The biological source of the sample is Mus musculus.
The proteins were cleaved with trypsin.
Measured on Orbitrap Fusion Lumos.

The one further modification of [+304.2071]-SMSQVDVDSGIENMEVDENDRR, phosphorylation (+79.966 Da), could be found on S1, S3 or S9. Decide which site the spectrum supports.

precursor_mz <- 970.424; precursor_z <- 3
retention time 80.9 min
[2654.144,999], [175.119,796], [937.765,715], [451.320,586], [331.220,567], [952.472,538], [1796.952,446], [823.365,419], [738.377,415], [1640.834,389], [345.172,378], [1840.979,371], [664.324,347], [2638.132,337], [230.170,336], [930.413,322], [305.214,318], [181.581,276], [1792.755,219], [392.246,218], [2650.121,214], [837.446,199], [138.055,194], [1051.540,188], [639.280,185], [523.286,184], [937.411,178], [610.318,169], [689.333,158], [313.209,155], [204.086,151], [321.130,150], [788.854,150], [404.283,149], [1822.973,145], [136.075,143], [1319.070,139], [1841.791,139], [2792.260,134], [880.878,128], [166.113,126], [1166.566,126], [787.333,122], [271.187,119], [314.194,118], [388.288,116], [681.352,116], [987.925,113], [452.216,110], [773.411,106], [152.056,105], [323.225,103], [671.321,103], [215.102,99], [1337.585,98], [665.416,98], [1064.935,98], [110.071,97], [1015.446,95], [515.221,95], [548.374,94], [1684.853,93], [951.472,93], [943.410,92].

The modification is placed on S9, which gives [+304.2071]-SMSQVDVDS[+79.9663]GIENMEVDENDRR. With the modification on S9 there is a fit to b4 at 738.377, b5 at 837.446 and b6 at 952.472; with it on S3 there is not. Evidence: b1 at 392.246, b4 at 738.377 and b6 at 952.472. Fits S9. Does not fit S1.

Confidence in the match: almost certain, 99%
Fragment ions: 175.119 = y1 | 331.220 = y2 | 166.113 = y2^2 | 689.333 = y5 | 345.172 = y5^2 | 452.216 = y7^2 | 639.280 = y10^2 | 788.854 = y13^2 | 392.246 = b1 | 523.286 = b2 | 610.318 = b3 | 738.377 = b4 | 837.446 = b5 | 952.472 = b6 | 1051.540 = b7 | 1166.566 = b8 | 313.209 = y2-H2O | 314.194 = y2-NH3 | 671.321 = y5-H2O | 787.333 = y6-NH3 | 1015.446 = y8-NH3 | 823.365 = y14-H3PO4^2 | 880.878 = y15-H3PO4^2 | 930.413 = y16-H3PO4^2 | 987.925 = y17-H3PO4^2 | 937.765 = prec-H3PO4^3 | 215.102 = int(VD) | 515.221 = int(ENDR) | 305.214 = tag ion